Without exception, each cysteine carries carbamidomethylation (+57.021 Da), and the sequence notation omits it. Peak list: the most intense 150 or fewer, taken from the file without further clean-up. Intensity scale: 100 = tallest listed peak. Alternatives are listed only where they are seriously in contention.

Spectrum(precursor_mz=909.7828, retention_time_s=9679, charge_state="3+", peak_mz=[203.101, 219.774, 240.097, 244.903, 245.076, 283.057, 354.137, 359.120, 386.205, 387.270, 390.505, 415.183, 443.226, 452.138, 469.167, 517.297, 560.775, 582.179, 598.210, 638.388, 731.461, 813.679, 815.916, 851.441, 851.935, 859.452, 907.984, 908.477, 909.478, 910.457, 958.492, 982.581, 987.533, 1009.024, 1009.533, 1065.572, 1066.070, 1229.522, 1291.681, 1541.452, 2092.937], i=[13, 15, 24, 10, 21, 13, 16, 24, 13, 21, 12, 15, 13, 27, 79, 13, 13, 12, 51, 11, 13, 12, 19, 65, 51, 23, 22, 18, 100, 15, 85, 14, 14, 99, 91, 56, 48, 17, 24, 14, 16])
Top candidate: (pyro)-QQNDELTTLADEAQSLKDEIDVLR
Confidence: high, 99%
Modifications: cyclisation to pyroglutamate on the N-terminus; Molecular formula: C114H187N31O46; Precursor mass error: +0.7 ppm; Backbone bonds with an ion: 12 of 23; Taxon: Mus musculus; Neutral mass: 2726.327 Da; Order not shown by the fragments: Q1-Q2, D11-L16, D18-D21, V22-R24
Fragment assignments:
203.101,int. TT
240.097,b2
245.076,int. DE
354.137,b3
359.120,int. NDE
387.270,y3
452.138,b4-NH3
469.167,b4
598.210,b5
815.916,y14 2+
851.441,y15 2+
851.935,y15 2+ isotope
859.452,y7
907.984,y16 2+
958.492,y17 2+
987.533,y8
1009.024,y18 2+
1009.533,y18 2+ isotope
1065.572,y19 2+
1066.070,y19 2+ isotope

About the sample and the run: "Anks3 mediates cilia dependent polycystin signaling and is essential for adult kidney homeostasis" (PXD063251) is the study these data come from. The sample analysed here came from Mus musculus. The sample: strain: Pkd1 flox/flox; Pax8rtTA; TetOCre; material: primary kidney cell culture; extract: anti-Anks3 immunoprecipitate, 75 kDa gel band. enzyme=trypsin. The peptides were measured on Q Exactive Plus.